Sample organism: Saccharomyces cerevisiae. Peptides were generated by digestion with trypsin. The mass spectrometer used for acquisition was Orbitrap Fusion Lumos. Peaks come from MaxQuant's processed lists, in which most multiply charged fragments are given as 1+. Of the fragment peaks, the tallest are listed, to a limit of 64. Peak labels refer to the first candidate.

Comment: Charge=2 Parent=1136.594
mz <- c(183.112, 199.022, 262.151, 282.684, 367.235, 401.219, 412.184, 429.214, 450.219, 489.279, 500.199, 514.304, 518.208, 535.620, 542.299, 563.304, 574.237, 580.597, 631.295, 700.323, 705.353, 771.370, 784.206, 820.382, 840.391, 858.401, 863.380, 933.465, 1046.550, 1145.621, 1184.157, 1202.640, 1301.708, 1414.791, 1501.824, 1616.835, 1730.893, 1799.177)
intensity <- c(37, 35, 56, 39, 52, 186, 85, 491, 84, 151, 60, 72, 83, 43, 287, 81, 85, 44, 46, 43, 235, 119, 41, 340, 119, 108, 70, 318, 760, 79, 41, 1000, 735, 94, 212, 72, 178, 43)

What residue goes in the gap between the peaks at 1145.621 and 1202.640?
A residue mass of 57.021, that of glycine (G), matches the observed gap of 57.019.

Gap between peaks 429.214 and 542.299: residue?
The gap equals 113.085 and corresponds to leucine or isoleucine (L/I), which has a residue mass of 113.084.

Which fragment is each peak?
y2 (262.151), y4 (489.279), y6 (705.353), y7 (820.382), y8 (933.465), y9 (1046.550), y10 (1145.621), y11 (1202.640), y12 (1301.708), y13 (1414.791), y14 (1501.824), y16 (1730.893), b4 (429.214), b5 (542.299), b7 (771.370), b8 (858.401), b4-NH3 (412.184), b8-H2O (840.391), a2 (183.112), a4 (401.219), a5 (514.304)

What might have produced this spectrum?
#1 (-17.03)-QVAFINDSIVGVLLDTDNLSR (almost certain)

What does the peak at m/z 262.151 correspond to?
The m/z 262.151 peak is y2, meaning the last 2 residues (SR), charge 1+.

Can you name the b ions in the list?
b4, b5, b7 and b8.

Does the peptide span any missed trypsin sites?
None present.